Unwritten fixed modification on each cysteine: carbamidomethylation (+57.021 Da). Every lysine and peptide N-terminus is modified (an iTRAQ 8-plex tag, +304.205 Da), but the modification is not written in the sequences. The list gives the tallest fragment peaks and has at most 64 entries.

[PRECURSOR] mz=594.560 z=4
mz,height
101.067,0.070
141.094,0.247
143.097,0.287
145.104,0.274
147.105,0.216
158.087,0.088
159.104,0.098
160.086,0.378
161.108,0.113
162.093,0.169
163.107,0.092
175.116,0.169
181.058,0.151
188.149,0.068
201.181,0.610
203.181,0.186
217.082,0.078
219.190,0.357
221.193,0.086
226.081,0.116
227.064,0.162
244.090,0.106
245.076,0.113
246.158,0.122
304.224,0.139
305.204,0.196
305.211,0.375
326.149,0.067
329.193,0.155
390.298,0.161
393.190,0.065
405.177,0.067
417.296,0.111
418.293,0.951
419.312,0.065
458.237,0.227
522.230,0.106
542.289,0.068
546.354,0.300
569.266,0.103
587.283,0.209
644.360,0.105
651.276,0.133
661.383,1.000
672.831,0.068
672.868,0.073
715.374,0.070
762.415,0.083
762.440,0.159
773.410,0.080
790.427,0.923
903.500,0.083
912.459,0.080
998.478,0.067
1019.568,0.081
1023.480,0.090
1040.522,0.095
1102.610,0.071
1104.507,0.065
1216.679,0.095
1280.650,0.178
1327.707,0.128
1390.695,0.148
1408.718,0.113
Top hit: LQDEIQNM[Oxidation]KEEM[Oxidation]AR (prob. 99%)
Mods: oxidation on M8 and oxidation on M12
Monoisotopic mass: 2374.2082 Da
Explained intensity: 47%
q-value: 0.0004
Organism: Mus musculus
Precursor neutral mass: 2374.211 Da
Stretches of unproven order: N7-M8
What each peak is:
175.12  y1
246.16  y2
305.21  cleaved tag
329.19  y3-CH4SO
390.30  a1
393.19  y3
418.29  b1
458.24  y4-CH4SO
522.23  y4
542.29  y6 2+
546.35  b2
644.36  b3-NH3
651.28  y5
661.38  b3
672.83  y8 2+
773.41  b4-NH3
790.43  b4
903.50  b5
1019.57  y6-CH4SO
1280.65  y8-CH4SO
1408.72  y9-CH4SO

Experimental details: The sample originates from Mus musculus. Sample conditions: material: cultured fibroblast cells; time: 24 h treatment; medium: DMEM with 10% fetal bovine serum; mixed in run: normal NIH-3T3 and Ras-transformed NIH-3T3 cells treated with vehicle (DMSO), geldanamycin, PU-H71 or pochoxime A. The digest was prepared with trypsin. MS instrument: TripleTOF 5600.